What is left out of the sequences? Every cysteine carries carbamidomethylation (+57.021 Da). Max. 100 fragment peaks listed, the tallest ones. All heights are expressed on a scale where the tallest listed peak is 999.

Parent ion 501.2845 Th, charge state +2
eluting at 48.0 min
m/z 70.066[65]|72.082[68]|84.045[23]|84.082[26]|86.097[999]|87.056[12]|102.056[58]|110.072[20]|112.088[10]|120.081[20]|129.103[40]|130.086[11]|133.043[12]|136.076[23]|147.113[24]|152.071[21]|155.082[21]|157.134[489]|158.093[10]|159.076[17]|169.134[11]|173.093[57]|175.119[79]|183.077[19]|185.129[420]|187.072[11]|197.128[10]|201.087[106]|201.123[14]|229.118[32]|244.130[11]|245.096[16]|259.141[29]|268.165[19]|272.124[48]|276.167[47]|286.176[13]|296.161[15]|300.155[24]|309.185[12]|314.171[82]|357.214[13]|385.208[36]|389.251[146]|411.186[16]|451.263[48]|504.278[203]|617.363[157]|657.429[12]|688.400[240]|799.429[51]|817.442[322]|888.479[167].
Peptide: LAEAIDLTR
Estimated confidence: firm
PTMs: none
Calculated mass: 1000.5553 Da
Intensity explained: 88%
Bond coverage: 8 of 8
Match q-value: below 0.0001
Protein's organism: Paracoccus denitrificans
Observed mass: 1000.554 Da
Order taken from the database: none
Fragment matches:
86.097 → imm(L/I)
157.134 → a2
185.129 → b2
817.442 → y7
688.400 → y6
504.278 → y4
888.479 → y8
617.363 → y5
389.251 → y3
201.087 → AE internal
314.171 → b3
175.119 → y1
102.056 → imm(E)
173.093 → AE-CO internal
799.429 → y7-H2O
272.124 → AEA internal
276.167 → y2
385.208 → b4
229.118 → ID internal
259.141 → y2-NH3
300.155 → AID internal
84.045 → imm(E-H2O)
183.077 → AE-H2O internal
296.161 → b3-H2O
201.123 → ID-CO internal
357.214 → a4
286.176 → a3
309.185 → y5 2+
244.130 → y4-NH3 2+
158.093 → y1-NH3
112.088 → imm(R-NH3)

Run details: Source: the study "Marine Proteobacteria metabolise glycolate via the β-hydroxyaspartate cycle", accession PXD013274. Sample from Paracoccus denitrificans PD1222. Conditions of this sample: strain: PD1222; material: cells; time: mid-exponential phase; extract: SDS lysate, tryptic peptides (SP3). For digestion, trypsin was used. The mass spectrometer was Q Exactive.